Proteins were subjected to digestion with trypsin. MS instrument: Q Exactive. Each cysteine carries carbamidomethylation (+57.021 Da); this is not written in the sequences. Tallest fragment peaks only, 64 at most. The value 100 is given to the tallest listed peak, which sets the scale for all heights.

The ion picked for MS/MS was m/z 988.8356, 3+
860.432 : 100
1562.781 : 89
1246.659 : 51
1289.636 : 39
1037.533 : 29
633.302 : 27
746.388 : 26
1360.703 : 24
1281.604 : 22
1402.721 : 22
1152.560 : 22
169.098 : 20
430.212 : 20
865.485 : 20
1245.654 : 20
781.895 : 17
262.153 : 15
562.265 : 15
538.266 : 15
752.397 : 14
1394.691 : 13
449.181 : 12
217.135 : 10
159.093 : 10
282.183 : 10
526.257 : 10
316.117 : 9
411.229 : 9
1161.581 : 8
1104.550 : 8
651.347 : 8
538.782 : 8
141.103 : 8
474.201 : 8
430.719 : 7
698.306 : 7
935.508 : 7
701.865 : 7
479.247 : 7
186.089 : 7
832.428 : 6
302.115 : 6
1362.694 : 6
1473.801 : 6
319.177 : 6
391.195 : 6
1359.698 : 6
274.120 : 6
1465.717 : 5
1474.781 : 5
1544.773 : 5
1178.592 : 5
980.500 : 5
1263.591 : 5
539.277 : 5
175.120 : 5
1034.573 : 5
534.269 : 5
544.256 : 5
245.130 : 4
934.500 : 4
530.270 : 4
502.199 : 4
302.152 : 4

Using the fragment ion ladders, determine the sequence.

The uncharged mass of the precursor at m/z 988.8356 (3+) is 2963.485 Da.

From a start of water plus a proton (19.018), the y ions read from the C-terminal end:
y1 175.120: +156.102 = R
y2 262.153: +87.033 = S
y3 391.195: +129.042 = E
y4 538.266: +147.071 = F
y5 651.347: +113.081 = L/I
y6 752.397: +101.050 = T
y7 865.485: +113.088 = L/I
y9 1037.533: +172.048 = a gap consistent with D + G
y10 1152.560: +115.027 = D
y11 1281.604: +129.044 = E
y12 1394.691: +113.087 = L/I
y13 1465.717: +71.026 = A
y14 1562.781: +97.064 = P
Delta (MH+ - last y): 1401.71 = a gap, not read here

b ladder, read from the N-terminal end, beginning with a proton (1.007):
b 449.181: +448.174 = a gap, not read here
b 562.265: +113.084 = L/I
b 633.302: +71.037 = A
b 746.388: +113.086 = L/I
b 860.432: +114.044 = N
b 1104.550: +244.118 = a gap consistent with F + P, or L/I + M
b 1161.581: +57.031 = G
b 1289.636: +128.055 = Q
b 1402.721: +113.085 = L/I

That gives <448.174>LALN<244.118>GQLPALED<172.048>LTLFESR; these steps do not settle the rest. L is written for L/I.

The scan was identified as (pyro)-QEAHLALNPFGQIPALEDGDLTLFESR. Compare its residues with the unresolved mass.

(pyro)-QEAH accounts for the 448.174 gap (calc. 448.171).
PF accounts for the 244.118 gap (calc. 244.121).
GD accounts for the 172.048 gap (calc. 172.048).
The whole peptide comes to 2963.467 Da, against 2963.485 measured.

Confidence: 99%
Annotated peaks:
141.103  internal-PA-CO
169.098  internal-PA
175.120  y1
186.089  internal-GQ
217.135  internal-PF-CO
245.130  internal-PF
262.153  y2
282.183  internal-IPA
302.152  internal-PFG
391.195  y3
411.229  internal-PALE
430.212  internal-PFGQ
430.719  b8²⁺
449.181  b4
479.247  b9²⁺
526.257  internal-PALED
534.269  a5
538.266  y4
544.256  b5-H2O
562.265  b5
633.302  b6
651.347  y5
701.865  b13²⁺
746.388  b7
752.397  y6
781.895  y14²⁺
860.432  b8
865.485  y7
1037.533  y9
1104.550  b10
1152.560  y10
1161.581  b11
1263.591  y11-H2O
1281.604  y11
1289.636  b12
1394.691  y12
1402.721  b13
1465.717  y13
1544.773  y14-H2O
1562.781  y14